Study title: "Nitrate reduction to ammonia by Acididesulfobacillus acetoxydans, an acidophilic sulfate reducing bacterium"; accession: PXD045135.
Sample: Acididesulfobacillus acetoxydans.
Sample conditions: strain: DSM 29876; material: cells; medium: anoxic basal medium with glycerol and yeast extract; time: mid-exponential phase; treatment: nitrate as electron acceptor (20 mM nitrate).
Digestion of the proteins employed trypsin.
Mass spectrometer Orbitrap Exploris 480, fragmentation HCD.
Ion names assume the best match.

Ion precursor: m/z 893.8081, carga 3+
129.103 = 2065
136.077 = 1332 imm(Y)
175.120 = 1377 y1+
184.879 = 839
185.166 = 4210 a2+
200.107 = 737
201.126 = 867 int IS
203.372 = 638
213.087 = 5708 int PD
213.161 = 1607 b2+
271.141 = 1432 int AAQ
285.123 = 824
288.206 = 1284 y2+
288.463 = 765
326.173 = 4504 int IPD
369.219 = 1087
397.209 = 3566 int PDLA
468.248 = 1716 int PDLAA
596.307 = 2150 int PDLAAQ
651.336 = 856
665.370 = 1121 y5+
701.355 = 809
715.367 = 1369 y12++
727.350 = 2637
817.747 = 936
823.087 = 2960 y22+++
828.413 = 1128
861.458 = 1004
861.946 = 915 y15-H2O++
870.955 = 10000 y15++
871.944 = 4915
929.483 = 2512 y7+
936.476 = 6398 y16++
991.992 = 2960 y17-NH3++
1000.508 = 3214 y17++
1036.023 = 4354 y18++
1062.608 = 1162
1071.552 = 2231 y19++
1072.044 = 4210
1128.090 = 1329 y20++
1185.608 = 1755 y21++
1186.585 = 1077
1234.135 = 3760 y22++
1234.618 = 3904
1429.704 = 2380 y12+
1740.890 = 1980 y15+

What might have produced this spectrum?
VIPDLAAQMPTISNNGKTYTFELR
Chance of being right: 99%
Not ruled out: none